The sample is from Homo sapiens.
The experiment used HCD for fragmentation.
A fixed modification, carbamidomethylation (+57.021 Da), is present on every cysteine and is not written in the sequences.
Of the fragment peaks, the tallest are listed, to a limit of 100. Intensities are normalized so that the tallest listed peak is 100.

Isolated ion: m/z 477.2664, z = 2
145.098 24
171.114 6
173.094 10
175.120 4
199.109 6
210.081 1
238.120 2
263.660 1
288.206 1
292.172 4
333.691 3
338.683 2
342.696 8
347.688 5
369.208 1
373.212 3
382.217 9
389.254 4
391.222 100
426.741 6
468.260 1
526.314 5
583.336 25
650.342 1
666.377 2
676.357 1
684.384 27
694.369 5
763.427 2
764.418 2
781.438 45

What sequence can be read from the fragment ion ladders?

Precursor: m/z 477.2664; charge: 2+; neutral mass: 952.518 Da.

y-ion ladder, read starting at the C-terminus, from H2O plus a proton (19.018):
y1 175.120: +156.102 = R
y2 288.206: +113.086 = L/I
y3 389.254: +101.048 = T
y4 526.314: +137.060 = H
y5 583.336: +57.022 = G
y6 684.384: +101.048 = T
y7 781.438: +97.054 = P
Interval from the last y ion to the full peptide (MH+): 172.09 = a gap (could be A + T, in either order)

Putting the steps together: [172.09]PTGHTLR. This is not a full sequence. I and L are not distinguished.

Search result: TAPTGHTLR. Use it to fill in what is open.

The gap of 172.09 is TA, calculated 172.085.
Peptide mass: 952.509 Da (calculated).

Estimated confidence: almost certain
Interpreted peaks: 391.222: y7^2; 781.438: y7; 684.384: y6; 583.336: y5; 145.098: a2; 173.094: b2; 382.217: y7-H2O^2; 342.696: y6^2; 171.114: internal PT-CO; 426.741: y8^2; 199.109: internal PT; 526.314: y4; 389.254: y3; 175.120: y1; 292.172: y5^2; 333.691: y6-H2O^2; 763.427: y7-H2O; 764.418: y7-NH3; 666.377: y6-H2O; 263.660: y4^2; 468.260: p-H2O^2; 288.206: y2